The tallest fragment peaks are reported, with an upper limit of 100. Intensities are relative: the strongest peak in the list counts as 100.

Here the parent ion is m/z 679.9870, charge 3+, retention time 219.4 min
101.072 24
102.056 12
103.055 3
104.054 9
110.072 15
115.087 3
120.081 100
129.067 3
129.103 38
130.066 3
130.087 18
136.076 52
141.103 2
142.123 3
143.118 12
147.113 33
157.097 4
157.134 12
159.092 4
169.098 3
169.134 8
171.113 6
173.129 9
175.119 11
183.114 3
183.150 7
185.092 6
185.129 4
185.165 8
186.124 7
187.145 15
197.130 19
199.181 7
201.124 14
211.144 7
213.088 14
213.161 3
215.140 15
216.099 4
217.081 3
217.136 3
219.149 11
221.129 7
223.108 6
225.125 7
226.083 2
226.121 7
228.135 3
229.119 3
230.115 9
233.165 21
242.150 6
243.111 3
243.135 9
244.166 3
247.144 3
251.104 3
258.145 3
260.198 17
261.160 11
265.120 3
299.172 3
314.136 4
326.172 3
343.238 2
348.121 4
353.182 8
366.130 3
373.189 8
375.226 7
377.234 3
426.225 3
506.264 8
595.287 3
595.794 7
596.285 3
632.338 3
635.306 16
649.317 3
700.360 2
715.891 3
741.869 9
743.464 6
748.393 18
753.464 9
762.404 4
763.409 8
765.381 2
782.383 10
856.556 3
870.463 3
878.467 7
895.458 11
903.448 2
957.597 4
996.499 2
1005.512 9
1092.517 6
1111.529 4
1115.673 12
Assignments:
147.113: y1+
260.198: y2+
375.226: y3+
506.264: y4+
635.306: y5+
748.393: y6+
895.458: y7+
996.499: y8+
1111.529: y9+
215.140: b2+
129.103: y1-H2O+
130.087: y1-NH3+
595.794: y10-H2O++
596.285: y10-NH3++
197.130: b2-H2O+
187.145: a2+
314.136: internal PDT
348.121: internal YDS-H2O
366.130: internal YDS
102.056: immonium E
104.054: immonium M
120.081: immonium F
136.076: immonium Y
Sequences that fit:
- LTYDSYSPDTFLEMDLK	0.99
PTMs: none | Elemental formula: C92H136N18O32S | Bonds covered: 10 of 16 | Source protein: Alpha-mannosidase 2 (MAN2A1, Q16706) | Residues: 612-628 | Taxon: Homo sapiens | Precursor neutral mass: 2036.939 Da

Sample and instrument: The biological material was derived from Homo sapiens. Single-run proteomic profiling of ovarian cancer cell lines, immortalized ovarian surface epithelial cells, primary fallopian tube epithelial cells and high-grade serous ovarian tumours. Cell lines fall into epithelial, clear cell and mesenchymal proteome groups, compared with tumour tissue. Experimental condition: material: cell line; strain: IGROV1. Digested with trypsin. Frag. method: HCD.